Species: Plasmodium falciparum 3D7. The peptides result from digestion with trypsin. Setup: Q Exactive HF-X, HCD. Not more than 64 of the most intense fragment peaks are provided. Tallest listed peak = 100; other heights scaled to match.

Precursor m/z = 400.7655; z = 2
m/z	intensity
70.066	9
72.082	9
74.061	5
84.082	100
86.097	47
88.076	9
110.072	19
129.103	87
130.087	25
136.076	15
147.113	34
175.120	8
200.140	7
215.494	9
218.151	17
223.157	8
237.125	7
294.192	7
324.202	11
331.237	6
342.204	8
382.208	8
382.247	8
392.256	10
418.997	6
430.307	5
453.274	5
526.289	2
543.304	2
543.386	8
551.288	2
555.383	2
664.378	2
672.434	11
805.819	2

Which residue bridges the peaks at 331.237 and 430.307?
Gap: 99.070 | Match: valine (V) | Residue mass: 99.068

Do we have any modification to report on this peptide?
No, none to report.

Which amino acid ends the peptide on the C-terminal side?
Lysine, K.

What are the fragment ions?
y1	147.113
y2	218.151
y3	331.237
y4	430.307
y5	543.386
y6	672.434
y1-18	129.103
y1-17	130.087
y2-18	200.140
b4-17	453.274
p-17^2	392.256
int EIV	342.204
imm V	72.082
imm K-17	84.082
imm L/I	86.097

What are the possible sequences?
KEIVIAK
Confidence in the match: 99%
Other contenders: none